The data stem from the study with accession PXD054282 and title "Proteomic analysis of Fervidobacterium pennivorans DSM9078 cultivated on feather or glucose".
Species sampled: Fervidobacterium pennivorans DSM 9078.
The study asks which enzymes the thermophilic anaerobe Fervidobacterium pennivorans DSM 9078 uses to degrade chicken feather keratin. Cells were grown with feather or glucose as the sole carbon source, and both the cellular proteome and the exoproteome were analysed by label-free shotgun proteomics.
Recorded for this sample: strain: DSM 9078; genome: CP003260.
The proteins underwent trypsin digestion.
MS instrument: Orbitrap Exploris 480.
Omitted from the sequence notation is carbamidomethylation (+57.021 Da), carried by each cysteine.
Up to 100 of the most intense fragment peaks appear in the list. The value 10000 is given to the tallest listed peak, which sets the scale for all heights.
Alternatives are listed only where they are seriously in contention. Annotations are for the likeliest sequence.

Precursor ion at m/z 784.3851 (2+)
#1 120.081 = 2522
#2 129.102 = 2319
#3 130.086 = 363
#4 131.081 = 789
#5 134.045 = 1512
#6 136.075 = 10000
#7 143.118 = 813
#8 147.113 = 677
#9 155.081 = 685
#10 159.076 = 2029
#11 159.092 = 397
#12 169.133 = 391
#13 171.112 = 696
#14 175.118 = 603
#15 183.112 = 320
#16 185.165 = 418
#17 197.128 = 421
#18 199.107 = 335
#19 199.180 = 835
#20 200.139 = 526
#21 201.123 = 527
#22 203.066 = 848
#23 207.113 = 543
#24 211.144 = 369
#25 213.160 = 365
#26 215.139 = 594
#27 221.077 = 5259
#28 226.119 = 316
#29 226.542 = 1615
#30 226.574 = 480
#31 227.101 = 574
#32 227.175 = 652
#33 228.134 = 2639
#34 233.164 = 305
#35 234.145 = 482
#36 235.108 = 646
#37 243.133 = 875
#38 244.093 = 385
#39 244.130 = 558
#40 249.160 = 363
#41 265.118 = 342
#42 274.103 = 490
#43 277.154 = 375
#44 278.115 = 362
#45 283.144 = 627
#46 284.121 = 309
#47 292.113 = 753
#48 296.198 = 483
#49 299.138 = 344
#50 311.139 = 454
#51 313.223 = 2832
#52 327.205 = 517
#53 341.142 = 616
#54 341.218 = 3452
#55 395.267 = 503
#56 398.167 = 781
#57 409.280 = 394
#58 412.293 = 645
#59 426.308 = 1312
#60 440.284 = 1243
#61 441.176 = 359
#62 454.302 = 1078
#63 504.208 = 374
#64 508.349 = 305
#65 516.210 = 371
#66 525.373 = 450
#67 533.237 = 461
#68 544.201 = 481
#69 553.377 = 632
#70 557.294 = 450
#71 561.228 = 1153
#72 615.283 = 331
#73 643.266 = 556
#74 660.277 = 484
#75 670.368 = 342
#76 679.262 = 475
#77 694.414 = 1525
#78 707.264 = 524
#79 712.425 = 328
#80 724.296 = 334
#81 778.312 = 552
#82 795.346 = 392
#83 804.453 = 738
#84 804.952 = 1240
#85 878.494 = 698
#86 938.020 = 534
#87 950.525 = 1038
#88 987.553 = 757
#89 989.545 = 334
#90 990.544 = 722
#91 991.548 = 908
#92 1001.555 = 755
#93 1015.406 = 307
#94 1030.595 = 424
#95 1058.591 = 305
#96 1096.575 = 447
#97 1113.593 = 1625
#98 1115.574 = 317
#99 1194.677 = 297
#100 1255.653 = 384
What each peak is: 134.045 -> y1, 221.077 -> y2, 292.113 -> y3, 1015.406 -> y9, 171.112 -> b2, 228.134 -> b3, 341.218 -> b4, 454.302 -> b5, 950.525 -> b10, 1113.593 -> b11, 203.066 -> y2-H2O, 274.103 -> y3-H2O, 1096.575 -> b11-NH3, 143.118 -> a2, 200.139 -> a3, 313.223 -> a4, 426.308 -> a5, 284.121 -> int. GPE, 341.142 -> int. PEN, 398.167 -> int. GPEN, 441.176 -> int. NYY, 504.208 -> int. PENY, 136.075 -> Imm-Y
Potential peptides:
1. LGGLIVGPENYYASD [99%]
Mods: none
Chemical formula: C71H106N16O24
Explained intensity: 44%
Protein's organism: Fervidobacterium pennivorans
Termini: one end was not made by the enzyme